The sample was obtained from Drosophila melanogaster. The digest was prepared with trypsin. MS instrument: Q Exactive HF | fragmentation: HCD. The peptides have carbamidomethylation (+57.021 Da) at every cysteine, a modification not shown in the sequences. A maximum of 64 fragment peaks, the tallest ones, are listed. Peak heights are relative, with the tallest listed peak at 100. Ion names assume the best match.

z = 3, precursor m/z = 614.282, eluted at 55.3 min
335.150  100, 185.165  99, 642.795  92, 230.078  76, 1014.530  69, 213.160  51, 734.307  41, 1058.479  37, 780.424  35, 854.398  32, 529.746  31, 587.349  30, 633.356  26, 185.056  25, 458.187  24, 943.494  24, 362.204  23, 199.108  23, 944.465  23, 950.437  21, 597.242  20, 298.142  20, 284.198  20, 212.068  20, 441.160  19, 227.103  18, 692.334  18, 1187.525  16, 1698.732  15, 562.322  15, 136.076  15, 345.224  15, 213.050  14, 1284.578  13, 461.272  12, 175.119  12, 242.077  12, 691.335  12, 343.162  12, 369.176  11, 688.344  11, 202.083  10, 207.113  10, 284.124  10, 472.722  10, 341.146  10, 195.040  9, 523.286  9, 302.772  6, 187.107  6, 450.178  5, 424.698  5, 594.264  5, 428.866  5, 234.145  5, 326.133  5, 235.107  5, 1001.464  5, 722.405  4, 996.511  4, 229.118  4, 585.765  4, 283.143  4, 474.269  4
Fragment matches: 175.119 [y1+ +R] | 335.150 [y2+ +C] | 450.178 [y3+ +D] | 597.242 [y4+ +F] | 734.307 [y5+ +H] | 472.722 [y7++ +PI] | 1001.464 [y8+ +G] | 1058.479 [y9+ +G] | 529.746 [y9++] | 1187.525 [y10+ +E] | 594.264 [y10++] | 1284.578 [y11+ +P] | 642.795 [y11++] | 692.334 [y12++ +V] | 230.078 [b2+ +DN] | 343.162 [b3+ +L] | 458.187 [b4+ +D] | 854.398 [y15-H2O++] | 212.068 [b2-H2O+] | 213.050 [b2-NH3+] | 326.133 [b3-NH3+] | 441.160 [b4-NH3+] | 202.083 [a2+] | 199.108 [internal PE-CO] | 227.103 [internal PE] | 229.118 [internal LD] | 284.124 [internal PEG] | 341.146 [internal PEGG]
Rank 1: DNLDVPEGGPIHFDCR (almost certain, 99%)
Chemical formula: C78H117N23O27S
Monoisotopic mass: 1839.8210 Da
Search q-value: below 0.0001
Order not shown by the fragments: D1-N2, P10-I11
Probable second peptide in the scan: VIAYFATVGASK (2+, m/z 613.84): 213.160 [b2+] | 234.145 [y2+] | 284.198 [b3+] | 362.204 [y4+] | 461.272 [y5+] | 562.322 [y6+] | 633.356 [y7+] | 780.424 [y8+] | 943.494 [y9+] | 1014.530 [y10+]